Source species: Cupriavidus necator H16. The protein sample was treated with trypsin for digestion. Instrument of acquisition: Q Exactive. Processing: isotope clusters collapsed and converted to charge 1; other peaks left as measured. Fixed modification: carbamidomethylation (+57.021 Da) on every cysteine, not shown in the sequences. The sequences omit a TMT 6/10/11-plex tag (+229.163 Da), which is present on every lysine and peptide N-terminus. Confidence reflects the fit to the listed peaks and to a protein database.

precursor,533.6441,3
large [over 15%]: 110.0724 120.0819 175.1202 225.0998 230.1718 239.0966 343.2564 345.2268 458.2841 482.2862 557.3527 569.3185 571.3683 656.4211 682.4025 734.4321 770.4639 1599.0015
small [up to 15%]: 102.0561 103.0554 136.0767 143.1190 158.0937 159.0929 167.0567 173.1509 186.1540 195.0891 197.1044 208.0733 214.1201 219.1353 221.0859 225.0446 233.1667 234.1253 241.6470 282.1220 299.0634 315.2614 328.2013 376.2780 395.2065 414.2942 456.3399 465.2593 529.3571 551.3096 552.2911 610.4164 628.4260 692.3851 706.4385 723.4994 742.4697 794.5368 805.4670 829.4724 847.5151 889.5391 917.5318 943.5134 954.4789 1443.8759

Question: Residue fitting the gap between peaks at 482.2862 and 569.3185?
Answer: Observed difference: 87.0323. Matching residue: serine (S). Residue mass: 87.0320.

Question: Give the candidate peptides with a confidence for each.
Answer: LDVVNFISHGIR (prob. 0.99)

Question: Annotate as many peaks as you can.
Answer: imm(H) (110.0724), imm(F) (120.0819), y1-NH3 (158.0937), y1 (175.1202), internal HG (195.0891), internal SH-CO (197.1044), internal VN (214.1201), internal SH (225.0998), whole tag (230.1718), y4++ (241.6470), internal SHG (282.1220), a1 (315.2614), y3-NH3 (328.2013), b1 (343.2564), y3 (345.2268), internal ISHG (395.2065), b2 (458.2841), y4-NH3 (465.2593), y4 (482.2862), a3 (529.3571), y5-H2O (551.3096), y5-NH3 (552.2911), b3 (557.3527), y5 (569.3185), a4 (628.4260), b4 (656.4211), y6 (682.4025), a5 (742.4697), b5 (770.4639), y7 (829.4724), a6 (889.5391), b6 (917.5318), y8 (943.5134)

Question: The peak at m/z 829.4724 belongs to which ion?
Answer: The signal at m/z 829.4724 is annotated y7: the last 7 residues (FISHGIR), charge 1+.

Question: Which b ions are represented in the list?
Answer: b1, b2, b3, b4, b5 and b6.

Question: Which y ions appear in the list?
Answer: y1, y3, y4, y5, y6, y7 and y8.